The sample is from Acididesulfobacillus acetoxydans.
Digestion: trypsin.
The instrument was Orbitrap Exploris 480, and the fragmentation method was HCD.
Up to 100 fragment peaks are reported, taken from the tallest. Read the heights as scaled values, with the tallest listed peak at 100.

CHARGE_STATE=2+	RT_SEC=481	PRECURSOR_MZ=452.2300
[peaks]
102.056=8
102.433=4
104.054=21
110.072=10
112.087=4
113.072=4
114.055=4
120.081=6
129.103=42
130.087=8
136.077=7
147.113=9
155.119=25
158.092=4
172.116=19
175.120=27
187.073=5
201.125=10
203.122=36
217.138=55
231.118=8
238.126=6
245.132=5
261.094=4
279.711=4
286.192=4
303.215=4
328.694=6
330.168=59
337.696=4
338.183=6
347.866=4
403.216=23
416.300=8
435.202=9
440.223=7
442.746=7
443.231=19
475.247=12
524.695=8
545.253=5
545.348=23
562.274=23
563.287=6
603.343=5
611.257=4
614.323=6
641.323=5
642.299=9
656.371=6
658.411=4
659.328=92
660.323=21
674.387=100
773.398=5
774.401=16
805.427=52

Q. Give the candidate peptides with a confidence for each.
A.
#1 MLPSHYR	0.98

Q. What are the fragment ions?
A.
m/z 104.054: M immonium
m/z 110.072: H immonium
m/z 112.087: R-NH3 immonium
m/z 136.077: Y immonium
m/z 158.092: y(1)-NH3
m/z 175.120: y(1)
m/z 217.138: a(2)
m/z 245.132: b(2)
m/z 330.168: y(5)++
m/z 338.183: y(2)
m/z 475.247: y(3)
m/z 545.253: y(4)-NH3
m/z 562.274: y(4)
m/z 641.323: y(5)-H2O
m/z 642.299: y(5)-NH3
m/z 659.328: y(5)

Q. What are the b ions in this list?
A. b2.

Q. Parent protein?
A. MarR-type HTH domain protein (DEACI_2638, A0A8S0VXK0), residues 132 to 138.

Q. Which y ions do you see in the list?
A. y1, y2, y3, y4 and y5.

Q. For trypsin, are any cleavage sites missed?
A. The peptide contains none.